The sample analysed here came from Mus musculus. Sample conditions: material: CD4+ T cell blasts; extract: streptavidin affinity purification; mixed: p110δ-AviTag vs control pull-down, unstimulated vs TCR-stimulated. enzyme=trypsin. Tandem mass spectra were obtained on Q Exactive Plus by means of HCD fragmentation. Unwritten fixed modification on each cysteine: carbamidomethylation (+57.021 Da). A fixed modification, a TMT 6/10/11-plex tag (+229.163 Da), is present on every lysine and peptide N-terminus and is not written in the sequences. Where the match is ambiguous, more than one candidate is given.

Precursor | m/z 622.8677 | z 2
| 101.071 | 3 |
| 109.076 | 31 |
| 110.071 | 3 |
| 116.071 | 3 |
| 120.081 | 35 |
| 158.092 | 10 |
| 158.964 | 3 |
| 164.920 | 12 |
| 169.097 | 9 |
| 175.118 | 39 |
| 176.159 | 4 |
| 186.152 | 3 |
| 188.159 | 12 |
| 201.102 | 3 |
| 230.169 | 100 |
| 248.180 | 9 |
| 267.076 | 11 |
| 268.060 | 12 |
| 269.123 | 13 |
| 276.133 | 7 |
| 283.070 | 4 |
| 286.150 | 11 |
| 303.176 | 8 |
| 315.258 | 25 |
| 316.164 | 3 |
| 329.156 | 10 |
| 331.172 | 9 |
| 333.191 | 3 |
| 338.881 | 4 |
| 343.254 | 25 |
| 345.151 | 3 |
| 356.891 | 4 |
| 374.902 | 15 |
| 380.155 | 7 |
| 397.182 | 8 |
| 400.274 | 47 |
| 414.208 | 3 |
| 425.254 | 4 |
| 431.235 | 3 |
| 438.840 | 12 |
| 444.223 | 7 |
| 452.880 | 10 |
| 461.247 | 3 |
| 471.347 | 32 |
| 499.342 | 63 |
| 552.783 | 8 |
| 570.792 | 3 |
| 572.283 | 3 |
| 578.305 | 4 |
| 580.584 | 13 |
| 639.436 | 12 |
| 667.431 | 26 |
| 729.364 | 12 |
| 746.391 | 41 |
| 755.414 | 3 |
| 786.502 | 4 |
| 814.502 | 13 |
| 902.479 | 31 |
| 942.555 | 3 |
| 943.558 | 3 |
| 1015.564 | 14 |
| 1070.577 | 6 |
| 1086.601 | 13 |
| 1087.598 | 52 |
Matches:
  IGVPAFQQR: 99%
Modifications: only the fixed ones; Formula: C54[13C]4H94N15[15N]O14; Intensity explained: 64%; Stretches of unproven order: P4-A5
Labelled peaks: 230.169: intact tag; 499.342: b3; 400.274: b2; 746.391: y6; 175.118: y1; 120.081: Imm-F; 471.347: a3; 902.479: y8; 667.431: b5; 343.254: b1; 315.258: a1; 814.502: b6; 729.364: y6-17; 639.436: a5; 286.150: y2-17; 158.092: y1-17; 169.097: internal PA; 303.176: y2; 444.223: internal PAFQ; 276.133: internal FQ; 786.502: a6; 578.305: y4; 572.283: internal PAFQQ; 414.208: y3-17; 101.071: Imm-Q; 431.235: y3; 316.164: internal PAF; 943.558: b7 isotope; 942.555: b7